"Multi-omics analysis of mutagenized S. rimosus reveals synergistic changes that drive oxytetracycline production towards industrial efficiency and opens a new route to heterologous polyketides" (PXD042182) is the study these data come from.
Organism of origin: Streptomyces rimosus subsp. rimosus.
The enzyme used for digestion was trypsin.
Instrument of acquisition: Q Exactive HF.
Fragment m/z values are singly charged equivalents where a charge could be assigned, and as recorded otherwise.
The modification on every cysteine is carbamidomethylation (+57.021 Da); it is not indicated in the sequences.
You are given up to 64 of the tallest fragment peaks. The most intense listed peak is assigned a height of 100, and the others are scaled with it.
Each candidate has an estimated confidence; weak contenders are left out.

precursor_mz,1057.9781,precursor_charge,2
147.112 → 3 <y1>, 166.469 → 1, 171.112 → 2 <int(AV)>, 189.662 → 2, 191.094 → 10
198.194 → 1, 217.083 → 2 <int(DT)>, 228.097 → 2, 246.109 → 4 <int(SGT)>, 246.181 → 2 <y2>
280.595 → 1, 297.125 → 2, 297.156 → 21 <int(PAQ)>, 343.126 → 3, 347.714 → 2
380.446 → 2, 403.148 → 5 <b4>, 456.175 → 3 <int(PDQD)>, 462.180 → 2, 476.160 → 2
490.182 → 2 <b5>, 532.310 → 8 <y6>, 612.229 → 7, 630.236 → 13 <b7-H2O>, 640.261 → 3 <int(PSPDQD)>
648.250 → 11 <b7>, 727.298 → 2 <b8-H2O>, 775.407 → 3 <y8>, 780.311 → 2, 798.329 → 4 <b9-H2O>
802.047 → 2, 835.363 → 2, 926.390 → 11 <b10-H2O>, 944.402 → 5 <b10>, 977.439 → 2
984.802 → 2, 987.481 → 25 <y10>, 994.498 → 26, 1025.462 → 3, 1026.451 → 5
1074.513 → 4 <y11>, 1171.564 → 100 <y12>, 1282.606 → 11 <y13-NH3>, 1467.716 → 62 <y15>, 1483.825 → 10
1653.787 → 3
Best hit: ADTDSGTPAQPSPDQDSGAAVK [0.90]
Molecular formula: C85H135N25O38; Calculated monoisotopic mass: 2113.9400 Da; Error: +0.8 ppm; Bonds covered: 10 of 21; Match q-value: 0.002; Organism: Streptomyces rimosus; Neutral mass: 2113.942 Da; Cleavage: one end was not made by the enzyme